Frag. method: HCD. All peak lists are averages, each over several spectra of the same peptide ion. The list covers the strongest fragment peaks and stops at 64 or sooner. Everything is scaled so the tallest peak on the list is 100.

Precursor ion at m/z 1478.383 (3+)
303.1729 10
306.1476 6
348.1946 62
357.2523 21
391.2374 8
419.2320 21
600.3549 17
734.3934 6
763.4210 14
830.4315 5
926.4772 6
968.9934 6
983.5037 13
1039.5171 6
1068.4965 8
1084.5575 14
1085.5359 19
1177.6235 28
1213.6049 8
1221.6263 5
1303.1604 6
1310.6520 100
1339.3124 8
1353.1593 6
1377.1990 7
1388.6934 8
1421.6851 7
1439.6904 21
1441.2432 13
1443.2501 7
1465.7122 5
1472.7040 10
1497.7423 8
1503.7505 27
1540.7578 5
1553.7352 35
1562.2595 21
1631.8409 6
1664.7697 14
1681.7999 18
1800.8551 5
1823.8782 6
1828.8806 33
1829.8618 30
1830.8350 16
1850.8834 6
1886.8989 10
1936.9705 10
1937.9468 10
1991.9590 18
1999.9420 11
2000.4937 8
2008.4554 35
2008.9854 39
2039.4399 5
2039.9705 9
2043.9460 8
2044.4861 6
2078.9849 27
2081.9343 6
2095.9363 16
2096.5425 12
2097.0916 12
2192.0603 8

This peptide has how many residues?
A total of 37 residues.

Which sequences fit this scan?
YAIAPAFTWRPNDKTNFTFLSYFQNEPETGYYGWLPK
Match confidence: 99%

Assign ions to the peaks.
  1310.6520 y11
  348.1946 b3
  1553.7352 y13
  1828.8806 y15
  1829.8618 y15 iso1
  1177.6235 b10
  1503.7505 b13
  2078.9849 y17
  357.2523 y3
  1562.2595 b26²⁺
  1439.6904 y12
  419.2320 b4
  1681.7999 y14
  1991.9590 y16
  600.3549 y5
  1830.8350 y15 iso2
  1664.7697 y14-NH3
  763.4210 y6
  1084.5575 y9
  983.5037 y8
  1472.7040 p-NH3³⁺
  2192.0603 y18
  391.2374 a4
  1213.6049 y10
  1497.7423 b25²⁺
  1421.6851 y12-H2O
  926.4772 y7
  1039.5171 b18-NH3²⁺
  734.3934 b7
  1303.1604 b22²⁺
  1631.8409 b14
  1465.7122 y24²⁺
  1221.6263 b21²⁺

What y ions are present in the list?
y3, y5, y6, y7, y8, y9, y10, y11, y12, y13, y14, y15, y16, y17, y18 and y24.

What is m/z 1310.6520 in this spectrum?
The m/z 1310.6520 peak is y11, meaning the last 11 residues (PETGYYGWLPK), charge 1+.

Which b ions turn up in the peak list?
b3, b4, b7, b10, b13, b14, b21, b22, b25 and b26.

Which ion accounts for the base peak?
Identity of m/z 1310.6520: y11 - the last 11 residues (PETGYYGWLPK), charge 1+.